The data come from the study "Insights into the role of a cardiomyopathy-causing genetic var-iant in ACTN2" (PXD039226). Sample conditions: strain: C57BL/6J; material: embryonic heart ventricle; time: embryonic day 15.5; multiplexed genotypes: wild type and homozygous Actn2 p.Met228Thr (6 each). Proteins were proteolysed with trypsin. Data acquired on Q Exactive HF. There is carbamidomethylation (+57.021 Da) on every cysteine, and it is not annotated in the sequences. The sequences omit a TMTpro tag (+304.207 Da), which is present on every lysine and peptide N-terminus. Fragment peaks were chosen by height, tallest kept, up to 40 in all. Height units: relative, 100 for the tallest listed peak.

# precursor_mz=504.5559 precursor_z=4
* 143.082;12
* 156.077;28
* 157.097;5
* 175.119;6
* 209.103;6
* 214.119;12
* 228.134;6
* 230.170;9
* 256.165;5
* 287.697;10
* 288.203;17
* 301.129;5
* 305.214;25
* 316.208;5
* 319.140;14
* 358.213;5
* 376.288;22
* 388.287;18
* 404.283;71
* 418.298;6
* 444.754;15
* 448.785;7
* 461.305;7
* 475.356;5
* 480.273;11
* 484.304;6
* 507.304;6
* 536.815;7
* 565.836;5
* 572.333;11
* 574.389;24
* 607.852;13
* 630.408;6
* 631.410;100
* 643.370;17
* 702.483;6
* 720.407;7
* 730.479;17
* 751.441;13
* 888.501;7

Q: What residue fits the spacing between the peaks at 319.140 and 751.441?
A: Delta = 432.301; match: lysine (K) with a TMTpro tag (residue mass 432.302).

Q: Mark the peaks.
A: b4 (631.410), b1 (404.283), y1 (156.077), tag ion (305.214), b3 (574.389), a1 (376.288), y9^2 (643.370), b5 (730.479), y4^2 (444.754), y2 (319.140), y8^2 (607.852), y3 (751.441), int. AAA (214.119), int. AA (143.082), y7^2 (572.333), y5^2 (480.273), y4 (888.501), y6^2 (536.815), int. AH (209.103), a5 (702.483), int. VAG (228.134), int. AAL (256.165), int. GV (157.097), a2 (475.356), y2-18 (301.129), y6^3 (358.213)

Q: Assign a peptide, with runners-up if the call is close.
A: VVAGVAAALAHKYH
Estimated probability: 0.99

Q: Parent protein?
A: Beta-globin (Hbb-bs, A8DUK4), residues 134 to 147 (not unique: other genes encoding it, 1).

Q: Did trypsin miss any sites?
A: The chain stayed uncut after K12, which makes 1.

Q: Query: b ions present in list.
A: b1, b3, b4 and b5.

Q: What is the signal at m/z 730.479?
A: What appears at m/z 730.479 is b5, namely the first 5 residues (VVAGV), charge 1+.